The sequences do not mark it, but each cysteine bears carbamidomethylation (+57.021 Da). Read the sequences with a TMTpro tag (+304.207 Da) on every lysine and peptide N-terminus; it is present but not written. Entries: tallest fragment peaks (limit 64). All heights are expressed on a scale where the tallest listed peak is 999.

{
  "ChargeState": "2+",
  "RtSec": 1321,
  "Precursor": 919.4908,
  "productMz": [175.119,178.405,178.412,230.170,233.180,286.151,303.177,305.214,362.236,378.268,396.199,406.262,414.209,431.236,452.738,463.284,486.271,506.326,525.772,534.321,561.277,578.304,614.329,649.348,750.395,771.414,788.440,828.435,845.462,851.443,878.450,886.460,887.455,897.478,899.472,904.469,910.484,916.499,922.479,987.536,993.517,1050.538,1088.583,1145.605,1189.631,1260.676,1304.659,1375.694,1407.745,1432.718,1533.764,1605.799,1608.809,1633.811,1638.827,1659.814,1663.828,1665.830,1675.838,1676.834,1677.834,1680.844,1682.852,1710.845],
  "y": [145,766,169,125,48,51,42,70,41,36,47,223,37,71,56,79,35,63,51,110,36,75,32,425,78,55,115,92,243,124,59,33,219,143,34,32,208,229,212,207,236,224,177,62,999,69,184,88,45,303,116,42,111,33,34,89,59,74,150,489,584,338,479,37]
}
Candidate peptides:
- TGADTTAAGPLFQQR: 99%
Mods: only the fixed ones
Chemical formula: C73[13C]7H129N21[15N]2O26
Calculated monoisotopic mass: 1836.9655 Da
Mass error: +0.9 ppm
Share of listed intensity explained: 55%
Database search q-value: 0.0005
Taxon: Homo sapiens
Observed mass: 1836.967 Da
Order not shown by the fragments: P10-L11
Peak annotations: y11 (1189.63); b4 (649.35); y14 (1432.72); y7 (845.46); b8 (993.52); y8 (916.50); b9 (1050.54); b1 (406.26); b7 (922.48); parent-H2O++ (910.48); y9 (987.54); y12 (1304.66); y10 (1088.58); y1 (175.12); b6 (851.44); y6 (788.44); b3 (534.32); y7-NH3 (828.44); y13 (1375.69); b2 (463.28); b5 (750.40); y4 (578.30); y3 (431.24); whole tag (305.21); b11 (1260.68); a3 (506.33); y6-NH3 (771.41); y2-NH3 (286.15); b12 (1407.75); y2 (303.18); y3-NH3 (414.21); y4-NH3 (561.28); a1 (378.27); int(PLFQ) (486.27); y8-NH3 (899.47); b7-H2O (904.47); int(PLFQQ) (614.33)

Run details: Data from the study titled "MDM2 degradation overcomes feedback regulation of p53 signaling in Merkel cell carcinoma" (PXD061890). The biological source of the sample is Homo sapiens. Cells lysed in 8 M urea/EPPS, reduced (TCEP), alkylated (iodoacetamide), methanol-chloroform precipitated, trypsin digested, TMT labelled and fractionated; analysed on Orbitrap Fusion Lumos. The peptides come from proteins digested with trypsin. Spectra from Orbitrap Fusion Lumos, fragmentation method HCD.